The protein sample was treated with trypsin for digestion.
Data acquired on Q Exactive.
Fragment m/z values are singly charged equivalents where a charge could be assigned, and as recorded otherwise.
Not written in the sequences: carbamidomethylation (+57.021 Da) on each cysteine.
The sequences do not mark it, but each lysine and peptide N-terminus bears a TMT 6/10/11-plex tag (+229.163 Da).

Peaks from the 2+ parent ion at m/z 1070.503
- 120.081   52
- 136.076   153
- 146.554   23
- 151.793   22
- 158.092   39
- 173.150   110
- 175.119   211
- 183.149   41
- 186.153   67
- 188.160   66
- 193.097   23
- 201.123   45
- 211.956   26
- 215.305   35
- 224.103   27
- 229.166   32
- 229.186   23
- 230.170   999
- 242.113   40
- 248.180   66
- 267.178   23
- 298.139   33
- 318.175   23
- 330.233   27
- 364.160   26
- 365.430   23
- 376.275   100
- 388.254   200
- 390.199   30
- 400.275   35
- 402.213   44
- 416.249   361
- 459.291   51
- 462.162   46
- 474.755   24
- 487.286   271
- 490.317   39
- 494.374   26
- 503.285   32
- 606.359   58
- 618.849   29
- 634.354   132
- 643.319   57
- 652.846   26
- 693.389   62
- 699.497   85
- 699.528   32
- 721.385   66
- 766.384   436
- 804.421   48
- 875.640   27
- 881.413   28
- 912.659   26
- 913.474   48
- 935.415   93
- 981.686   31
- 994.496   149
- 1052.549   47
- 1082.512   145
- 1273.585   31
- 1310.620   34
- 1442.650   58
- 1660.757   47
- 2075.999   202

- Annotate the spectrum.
  120.081 -> immonium F, 136.076 -> immonium Y, 158.092 -> y1-NH3, 175.119 -> y1, 201.123 -> int IS, 230.170 -> tag ion, 388.254 -> a1, 416.249 -> b1, 459.291 -> a2, 487.286 -> b2, 606.359 -> a3, 634.354 -> b3, 693.389 -> a4, 721.385 -> b4, 766.384 -> y7, 804.421 -> b5-CH4SO, 881.413 -> y8, 994.496 -> y9, 1082.512 -> b7-CH4SO, 1310.620 -> b9-CH4SO, 1442.650 -> y13-CH4SO, 1660.757 -> y15-CH4SO

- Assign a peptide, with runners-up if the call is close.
  - WAFSM(+15.99)YDLDGNGYISR	99%